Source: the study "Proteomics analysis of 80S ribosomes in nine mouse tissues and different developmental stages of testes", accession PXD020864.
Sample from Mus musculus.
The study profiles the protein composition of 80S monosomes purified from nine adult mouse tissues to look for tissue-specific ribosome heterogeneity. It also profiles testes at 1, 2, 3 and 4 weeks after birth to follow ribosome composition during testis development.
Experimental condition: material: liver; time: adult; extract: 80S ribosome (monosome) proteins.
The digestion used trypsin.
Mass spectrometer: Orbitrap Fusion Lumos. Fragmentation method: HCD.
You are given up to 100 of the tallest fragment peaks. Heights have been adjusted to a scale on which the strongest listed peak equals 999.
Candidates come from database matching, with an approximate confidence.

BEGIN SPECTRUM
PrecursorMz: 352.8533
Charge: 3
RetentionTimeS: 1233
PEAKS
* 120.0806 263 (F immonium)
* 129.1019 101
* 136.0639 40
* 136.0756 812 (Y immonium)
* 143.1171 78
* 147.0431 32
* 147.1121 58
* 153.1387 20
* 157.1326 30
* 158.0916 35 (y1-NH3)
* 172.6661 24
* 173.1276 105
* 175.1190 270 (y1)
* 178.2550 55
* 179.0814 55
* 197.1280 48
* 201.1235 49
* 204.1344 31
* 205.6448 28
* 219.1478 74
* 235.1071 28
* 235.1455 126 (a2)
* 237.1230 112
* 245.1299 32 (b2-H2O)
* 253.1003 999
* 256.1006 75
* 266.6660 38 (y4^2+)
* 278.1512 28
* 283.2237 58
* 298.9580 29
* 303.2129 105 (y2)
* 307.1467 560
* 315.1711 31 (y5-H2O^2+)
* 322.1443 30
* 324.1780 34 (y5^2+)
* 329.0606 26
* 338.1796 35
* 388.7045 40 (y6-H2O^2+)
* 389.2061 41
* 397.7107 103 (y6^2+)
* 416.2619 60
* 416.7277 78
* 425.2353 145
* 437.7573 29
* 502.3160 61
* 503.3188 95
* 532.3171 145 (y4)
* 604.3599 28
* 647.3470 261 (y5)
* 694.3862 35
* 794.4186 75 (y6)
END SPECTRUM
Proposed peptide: YVFDTQKR
Confidence: near certain, 99%
Modified residues: none
Precursor mass error: -1.8 ppm
Explained intensity: 41%
Precursor neutral mass: 1055.538 Da
Order taken from the database: Y1-V2, T5-Q6